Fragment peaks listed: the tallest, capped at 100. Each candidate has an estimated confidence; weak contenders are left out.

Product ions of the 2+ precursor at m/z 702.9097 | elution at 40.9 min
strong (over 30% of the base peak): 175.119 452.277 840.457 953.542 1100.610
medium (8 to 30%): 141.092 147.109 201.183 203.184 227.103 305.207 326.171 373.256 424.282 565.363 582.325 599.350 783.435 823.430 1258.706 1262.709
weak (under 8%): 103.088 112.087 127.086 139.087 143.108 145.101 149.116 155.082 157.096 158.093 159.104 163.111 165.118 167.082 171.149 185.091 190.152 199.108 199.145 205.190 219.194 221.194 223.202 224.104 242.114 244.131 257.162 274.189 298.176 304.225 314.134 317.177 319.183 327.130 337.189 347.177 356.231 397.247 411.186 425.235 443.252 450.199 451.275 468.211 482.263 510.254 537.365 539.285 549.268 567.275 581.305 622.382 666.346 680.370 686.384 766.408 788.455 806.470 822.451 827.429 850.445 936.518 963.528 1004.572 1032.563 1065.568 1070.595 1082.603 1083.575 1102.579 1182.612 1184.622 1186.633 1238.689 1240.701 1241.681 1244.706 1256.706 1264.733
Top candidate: [iTRAQ8plex]-FIGPSPEVVR
Assignment confidence: almost certain
Formula: C58[13C]7H105N16[15N]O17 | Calculated mass: 1403.8080 Da | Share of listed intensity explained: 55% | Bond coverage: 8 of 9 | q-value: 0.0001 | From protein: Pyruvate carboxylase (PC, A0A8C2RKU1) | Position in protein: 171-180 | Measured neutral mass: 1403.805 Da | Order not fixed by the main ion series: P6-E7
Identified fragments:
immonium R-NH3: 112.087
int. GP-CO: 127.086
int. GP: 155.082
int. PS-CO: 157.096
y1-NH3: 158.093
int. PS-H2O: 167.082
int. VV-CO: 171.149
y1: 175.119
int. PS: 185.091
int. PE-CO: 199.108
int. VV: 199.145
int. GPS-H2O: 224.104
int. PE: 227.103
int. GPS: 242.114
y2-NH3: 257.162
y2: 274.189
int. SPE: 314.134
int. PEV: 326.171
y3-NH3: 356.231
y3: 373.256
int. PSPE: 411.186
a1: 424.282
b1: 452.277
int. PSPEV: 510.254
a2: 537.365
b2: 565.363
y5-NH3: 582.325
y5: 599.350
b3: 622.382
y6: 686.384
y7-NH3: 766.408
y7: 783.435
b5-H2O: 788.455
b5: 806.470
y8-H2O: 822.451
y8-NH3: 823.430
y8: 840.457
y9-NH3: 936.518
y9: 953.542
a7: 1004.572
b7: 1032.563

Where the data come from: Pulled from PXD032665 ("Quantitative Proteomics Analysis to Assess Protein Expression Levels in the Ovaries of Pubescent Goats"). Sample organism: Capra hircus. Proteins were cut into peptides with trypsin. Spectrometer: Q Exactive HF.